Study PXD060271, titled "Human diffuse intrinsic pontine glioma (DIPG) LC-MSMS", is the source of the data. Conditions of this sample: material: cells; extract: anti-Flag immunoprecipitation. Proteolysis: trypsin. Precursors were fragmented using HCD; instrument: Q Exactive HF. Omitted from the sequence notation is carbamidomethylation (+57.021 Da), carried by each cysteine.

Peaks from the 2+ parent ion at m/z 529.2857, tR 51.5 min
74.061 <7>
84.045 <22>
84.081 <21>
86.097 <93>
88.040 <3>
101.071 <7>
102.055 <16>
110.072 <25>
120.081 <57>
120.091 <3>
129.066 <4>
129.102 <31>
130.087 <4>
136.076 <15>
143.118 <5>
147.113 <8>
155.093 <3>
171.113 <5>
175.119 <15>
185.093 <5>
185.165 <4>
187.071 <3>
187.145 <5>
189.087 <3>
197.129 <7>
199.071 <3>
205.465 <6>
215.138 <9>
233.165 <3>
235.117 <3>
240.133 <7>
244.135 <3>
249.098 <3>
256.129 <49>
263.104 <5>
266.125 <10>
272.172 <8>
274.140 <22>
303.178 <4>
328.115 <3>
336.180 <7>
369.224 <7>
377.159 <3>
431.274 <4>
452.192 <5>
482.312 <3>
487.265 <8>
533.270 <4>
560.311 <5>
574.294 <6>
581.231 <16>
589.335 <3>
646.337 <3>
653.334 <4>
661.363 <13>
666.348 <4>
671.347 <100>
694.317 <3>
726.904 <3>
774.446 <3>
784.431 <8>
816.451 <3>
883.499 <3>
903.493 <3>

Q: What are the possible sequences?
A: SSVLPSPSAGR (0.99)

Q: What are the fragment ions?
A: 175.119 = y1, 303.178 = y3, 487.265 = y5, 244.135 = y5²⁺, 574.294 = y6, 671.347 = y7, 336.180 = y7²⁺, 784.431 = y8, 883.499 = y9, 274.140 = b3, 653.334 = y7-H2O, 256.129 = b3-H2O, 101.071 = int. AG-CO, 129.066 = int. AG, 185.093 = int. PS, 86.097 = L/I immonium

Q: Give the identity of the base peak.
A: That's y7 at m/z 671.347, in other words the last 7 residues (PSPSAGR), charge 1+.